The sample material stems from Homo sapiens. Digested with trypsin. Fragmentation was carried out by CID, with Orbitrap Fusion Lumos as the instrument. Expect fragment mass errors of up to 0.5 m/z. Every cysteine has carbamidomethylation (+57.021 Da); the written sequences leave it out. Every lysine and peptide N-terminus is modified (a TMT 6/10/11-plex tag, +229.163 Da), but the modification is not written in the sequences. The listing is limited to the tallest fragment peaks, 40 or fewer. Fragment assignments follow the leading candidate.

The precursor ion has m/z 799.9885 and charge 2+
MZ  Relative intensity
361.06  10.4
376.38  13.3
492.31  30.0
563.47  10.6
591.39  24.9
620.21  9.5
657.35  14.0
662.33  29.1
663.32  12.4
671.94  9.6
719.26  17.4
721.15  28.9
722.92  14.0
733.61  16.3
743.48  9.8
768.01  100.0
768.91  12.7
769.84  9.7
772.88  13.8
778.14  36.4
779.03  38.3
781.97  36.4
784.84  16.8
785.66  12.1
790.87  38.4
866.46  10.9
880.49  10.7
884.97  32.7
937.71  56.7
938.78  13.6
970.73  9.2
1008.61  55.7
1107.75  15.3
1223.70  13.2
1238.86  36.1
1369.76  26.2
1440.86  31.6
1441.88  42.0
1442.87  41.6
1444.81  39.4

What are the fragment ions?
376.38 is y1+, 492.31 is b2+, 563.47 is a3+, 591.39 is b3+, 620.21 is y7++, 662.33 is b4+, 663.32 is b4+ M+1, 733.61 is y2+, 790.87 is precursor-H2O++, 866.46 is b6+, 937.71 is y4+, 938.78 is y4+ M+1, 1008.61 is y5+, 1107.75 is y6+, 1223.70 is b7+, 1238.86 is y7+

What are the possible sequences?
MMVAGFKK (99%)

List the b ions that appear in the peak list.
b2, b3, b4, b6 and b7.

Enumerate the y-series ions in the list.
y1, y2, y4, y5, y6 and y7.

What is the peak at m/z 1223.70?
The m/z 1223.70 peak is b7+, meaning the first 7 residues (MMVAGFK), charge 1+.

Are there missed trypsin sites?
1 found, after K7.